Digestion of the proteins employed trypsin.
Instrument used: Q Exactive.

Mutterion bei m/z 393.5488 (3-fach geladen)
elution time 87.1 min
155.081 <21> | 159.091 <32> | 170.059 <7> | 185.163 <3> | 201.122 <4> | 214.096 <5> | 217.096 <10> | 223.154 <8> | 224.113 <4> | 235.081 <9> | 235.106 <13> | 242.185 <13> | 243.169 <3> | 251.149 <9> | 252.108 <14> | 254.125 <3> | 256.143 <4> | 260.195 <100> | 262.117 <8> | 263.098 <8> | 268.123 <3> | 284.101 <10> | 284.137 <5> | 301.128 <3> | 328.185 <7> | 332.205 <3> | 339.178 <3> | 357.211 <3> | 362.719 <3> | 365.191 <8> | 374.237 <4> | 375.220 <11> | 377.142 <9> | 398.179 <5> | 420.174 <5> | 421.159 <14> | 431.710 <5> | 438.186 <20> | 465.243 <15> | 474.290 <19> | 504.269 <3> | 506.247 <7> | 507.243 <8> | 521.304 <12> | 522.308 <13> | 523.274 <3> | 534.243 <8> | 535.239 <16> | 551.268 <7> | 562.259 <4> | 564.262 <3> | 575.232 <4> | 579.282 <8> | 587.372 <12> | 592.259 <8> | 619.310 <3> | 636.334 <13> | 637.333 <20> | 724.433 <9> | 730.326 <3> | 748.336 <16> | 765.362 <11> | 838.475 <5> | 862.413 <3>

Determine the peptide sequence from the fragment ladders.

The uncharged mass of the precursor at m/z 393.5488 (3+) is 1177.625 Da.

Reading the y ions from the C-terminus, with water plus a proton (19.018) as the start:
y2 260.195: +241.177 = a gap consistent with K + L/I
y3 375.220: +115.025 = D
y4 474.290: +99.070 = V
y5 587.372: +113.082 = L/I
y6 724.433: +137.061 = H
y7 838.475: +114.042 = N
Difference between MH+ and the last y ion: 340.16 = an unread stretch

The b series goes from the N-terminus, and its starting value is a proton (1.007):
b2 155.081: +154.074 = a gap consistent with G + P
b(n) 592.259: +437.178 = an unread stretch

From b 155.081, y 838.475 and the neutral mass: 186.08 = W

These singly charged ions give only part of the sequence: [154.074]WNHLVD[241.177]. L stands for leucine or isoleucine, which have the same mass.

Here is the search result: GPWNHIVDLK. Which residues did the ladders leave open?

154.074: GP, 154.074 by calculation
241.177: LK, 241.179 by calculation
Its calculated mass is 1177.624 Da, and the precursor gives 1177.625.

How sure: almost certain, 99%
Ion assignments: 260.195 is y2 | 159.091 is immonium W | 155.081 is b2 | 438.186 is internal WNH | 474.290 is y4 | 535.239 is internal PWNH | 465.243 is internal HIVD | 242.185 is y2-H2O | 587.372 is y5 | 375.220 is y3 | 724.433 is y6 | 365.191 is internal NHI | 592.259 is b5 | 551.268 is internal WNHI | 328.185 is internal IVD | 398.179 is internal PWN | 838.475 is y7 | 575.232 is b5-NH3 | 504.269 is y8-NH3++ | 357.211 is y3-H2O | 243.169 is y2-NH3 | 564.262 is a5 | 362.719 is y6++